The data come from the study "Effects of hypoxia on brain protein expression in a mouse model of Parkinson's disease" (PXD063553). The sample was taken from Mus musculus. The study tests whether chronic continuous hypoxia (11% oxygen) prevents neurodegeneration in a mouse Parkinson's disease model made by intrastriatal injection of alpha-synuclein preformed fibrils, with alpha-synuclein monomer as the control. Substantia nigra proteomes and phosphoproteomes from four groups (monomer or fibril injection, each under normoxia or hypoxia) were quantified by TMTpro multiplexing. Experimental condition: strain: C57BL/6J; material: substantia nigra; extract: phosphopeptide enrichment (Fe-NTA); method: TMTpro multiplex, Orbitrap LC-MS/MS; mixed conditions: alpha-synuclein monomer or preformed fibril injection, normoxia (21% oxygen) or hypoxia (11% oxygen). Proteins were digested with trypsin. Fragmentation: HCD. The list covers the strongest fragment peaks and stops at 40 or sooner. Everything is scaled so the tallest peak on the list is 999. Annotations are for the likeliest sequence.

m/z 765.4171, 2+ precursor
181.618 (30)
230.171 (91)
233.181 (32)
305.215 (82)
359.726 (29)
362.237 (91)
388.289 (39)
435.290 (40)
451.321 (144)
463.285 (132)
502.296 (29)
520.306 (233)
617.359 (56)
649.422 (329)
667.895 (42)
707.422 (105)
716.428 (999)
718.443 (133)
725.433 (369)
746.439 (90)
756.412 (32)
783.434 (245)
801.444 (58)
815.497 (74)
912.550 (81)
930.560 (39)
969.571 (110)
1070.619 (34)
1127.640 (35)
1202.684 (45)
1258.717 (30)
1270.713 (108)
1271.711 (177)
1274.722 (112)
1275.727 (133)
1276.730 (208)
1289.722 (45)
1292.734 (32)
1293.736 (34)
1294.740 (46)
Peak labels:
* 305.215 = whole tag
* 359.726 = y4-H3PO4++
* 362.237 = b1
* 435.290 = a2
* 451.321 = y1
* 463.285 = b2
* 502.296 = b3-H2O
* 520.306 = b3
* 617.359 = b4
* 649.422 = y3
* 716.428 = precursor-H3PO4++
* 718.443 = y4-H3PO4
* 756.412 = precursor-H2O++
* 783.434 = b6-H3PO4
* 815.497 = y5-H3PO4
* 912.550 = y6-H3PO4
* 969.571 = y7-H3PO4
* 1070.619 = y8-H3PO4
Possible sequences: {"(tmtpro)-GTGPPS(ph)PTK(tmtpro)": "very strong"}
Modifications: a TMTpro tag on the N-terminus, phosphorylation on S6 and a TMTpro tag on K9
Molecular formula: C52[13C]14H111N12[15N]4O22P
Calculated monoisotopic mass: 1528.8148 Da
Organism: Mus musculus
Neutral mass: 1528.820 Da
Residues whose order the peaks leave open: P5-S6, P7-T8